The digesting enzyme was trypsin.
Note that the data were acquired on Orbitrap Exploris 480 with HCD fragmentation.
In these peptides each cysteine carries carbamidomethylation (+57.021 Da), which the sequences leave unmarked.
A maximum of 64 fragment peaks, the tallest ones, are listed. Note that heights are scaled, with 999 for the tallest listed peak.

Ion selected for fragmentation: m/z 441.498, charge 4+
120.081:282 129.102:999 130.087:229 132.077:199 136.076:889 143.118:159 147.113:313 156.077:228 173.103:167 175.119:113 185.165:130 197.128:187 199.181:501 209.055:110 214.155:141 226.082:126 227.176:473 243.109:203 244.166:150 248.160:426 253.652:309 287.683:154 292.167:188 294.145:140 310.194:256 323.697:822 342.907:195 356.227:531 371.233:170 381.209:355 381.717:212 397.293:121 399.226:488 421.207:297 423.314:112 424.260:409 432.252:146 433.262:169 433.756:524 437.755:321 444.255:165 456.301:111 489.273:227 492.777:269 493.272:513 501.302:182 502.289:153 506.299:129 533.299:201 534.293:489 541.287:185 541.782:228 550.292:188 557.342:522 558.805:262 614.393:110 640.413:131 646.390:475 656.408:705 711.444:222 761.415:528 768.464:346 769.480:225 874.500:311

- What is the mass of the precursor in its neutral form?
  Result 1761.963 Da; calc: (m/z − 1.00728) × 4.

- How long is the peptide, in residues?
  The peptide is 14 residues long.

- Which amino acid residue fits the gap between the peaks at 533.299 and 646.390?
  Here the gap is 113.091, a match for leucine or isoleucine (L/I) with its residue mass of 113.084.

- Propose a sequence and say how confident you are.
  * YKELINQLDIRETK | 99%

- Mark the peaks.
  129.10 y1-H2O; 130.09 y1-NH3; 136.08 Y immonium; 147.11 y1; 248.16 y2; 292.17 b2; 323.70 y5++; 381.21 b6++; 421.21 b3; 437.76 y7++; 492.78 b8-H2O++; 493.27 b8-NH3++; 506.30 a4; 533.30 y4; 534.29 b4; 550.29 b9-H2O++; 558.81 y9++; 646.39 y5; 761.42 b6; 874.50 y7

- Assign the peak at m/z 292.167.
  Peak m/z 292.167 -> b2: the first 2 residues (YK), charge 1+.